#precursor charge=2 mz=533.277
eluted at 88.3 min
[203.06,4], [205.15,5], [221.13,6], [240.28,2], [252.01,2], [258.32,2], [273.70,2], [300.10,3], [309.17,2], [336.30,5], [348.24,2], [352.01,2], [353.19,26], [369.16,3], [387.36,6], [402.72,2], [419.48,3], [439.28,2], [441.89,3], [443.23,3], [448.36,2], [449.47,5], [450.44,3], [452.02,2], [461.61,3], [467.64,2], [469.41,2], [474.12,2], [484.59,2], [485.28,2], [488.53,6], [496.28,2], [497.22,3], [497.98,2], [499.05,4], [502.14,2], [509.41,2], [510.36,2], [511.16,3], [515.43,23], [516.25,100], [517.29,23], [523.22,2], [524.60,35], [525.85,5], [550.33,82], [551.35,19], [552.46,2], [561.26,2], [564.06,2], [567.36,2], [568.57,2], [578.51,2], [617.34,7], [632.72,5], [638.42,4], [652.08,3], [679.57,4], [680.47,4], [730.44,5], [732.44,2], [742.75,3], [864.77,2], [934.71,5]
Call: SDALETLGFL
Confidence in the match: 99%
Backbone bonds with an ion: 6 of 9; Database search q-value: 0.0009; Source protein: Heterogeneous nuclear ribonucleoprotein L (HNRNPL, P14866); Location: 553-562; Protein's organism: Homo sapiens; Precursor neutral mass: 1064.539 Da; Cleavage: one end was not made by the enzyme; Residues whose order the peaks leave open: S1-D2, A3-L4, G8-F9
Explained peaks: 203.06 b(2), 336.30 y(3), 369.16 b(4)-18, 387.36 b(4), 449.47 y(4), 516.25 b(5), 517.29 b(5) M+1, 524.60 precursor-18(2+), 550.33 y(5), 551.35 y(5) M+1, 617.34 b(6), 679.57 y(6), 730.44 b(7), 934.71 b(9)

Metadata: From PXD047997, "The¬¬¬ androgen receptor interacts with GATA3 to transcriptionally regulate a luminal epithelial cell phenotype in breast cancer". The sample comes from Homo sapiens. Digestion was done with trypsin. The fragmentation method was CID, and the measurements were made on LTQ Orbitrap Velos. The fragment scans are low resolution (about ±0.5 m/z).